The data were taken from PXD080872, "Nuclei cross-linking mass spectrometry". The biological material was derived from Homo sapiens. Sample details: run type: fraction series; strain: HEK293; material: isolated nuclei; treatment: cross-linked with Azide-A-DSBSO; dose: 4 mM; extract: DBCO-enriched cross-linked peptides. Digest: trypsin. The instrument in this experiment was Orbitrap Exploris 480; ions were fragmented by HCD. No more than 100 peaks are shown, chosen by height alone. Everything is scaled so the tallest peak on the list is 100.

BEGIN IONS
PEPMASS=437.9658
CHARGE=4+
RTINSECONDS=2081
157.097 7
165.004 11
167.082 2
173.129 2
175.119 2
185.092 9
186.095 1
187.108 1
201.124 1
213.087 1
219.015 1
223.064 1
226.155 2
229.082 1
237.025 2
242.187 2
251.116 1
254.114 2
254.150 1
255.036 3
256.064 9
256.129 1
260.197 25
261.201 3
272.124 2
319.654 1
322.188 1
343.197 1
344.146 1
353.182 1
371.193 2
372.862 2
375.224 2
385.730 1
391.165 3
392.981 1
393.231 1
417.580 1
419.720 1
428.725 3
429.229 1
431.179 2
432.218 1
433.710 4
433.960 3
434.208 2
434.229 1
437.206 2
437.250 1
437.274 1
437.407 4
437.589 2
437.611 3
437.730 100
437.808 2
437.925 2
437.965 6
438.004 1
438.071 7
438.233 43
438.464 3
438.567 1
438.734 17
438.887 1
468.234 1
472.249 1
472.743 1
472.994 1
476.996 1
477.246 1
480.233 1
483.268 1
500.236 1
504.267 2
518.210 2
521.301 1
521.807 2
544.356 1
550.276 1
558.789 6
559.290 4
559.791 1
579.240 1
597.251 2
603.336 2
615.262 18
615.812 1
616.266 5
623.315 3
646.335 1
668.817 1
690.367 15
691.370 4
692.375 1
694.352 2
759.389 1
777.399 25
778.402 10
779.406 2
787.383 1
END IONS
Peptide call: RM[+15.9949]NTNPSRGPYHFR
Chance of being right: 0.90
Also possible: none close
Modifications: oxidation on M2
Formula: C74H113N27O21S
Theoretical neutral mass: 1747.8325 Da
Mass error: +0.9 ppm
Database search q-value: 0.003
Protein: Large ribosomal subunit protein uL13 (RPL13A, P40429)
Peaks accounted for: y1 at 175.119; y2 at 322.188; y9++ at 558.789; y9+++ at 372.862; y10++ at 615.812; y9-NH3++ at 550.276; b4-H2O++ at 251.116; b5-H2O at 615.262; prec-NH3++++ at 433.710; prec++++ at 437.965; prec-NH3++++ M+1 at 433.960; prec-NH3++++ M+2 at 434.208; y9++ M+1 at 559.290; y9++ M+2 at 559.791; b5-H2O M+1 at 616.266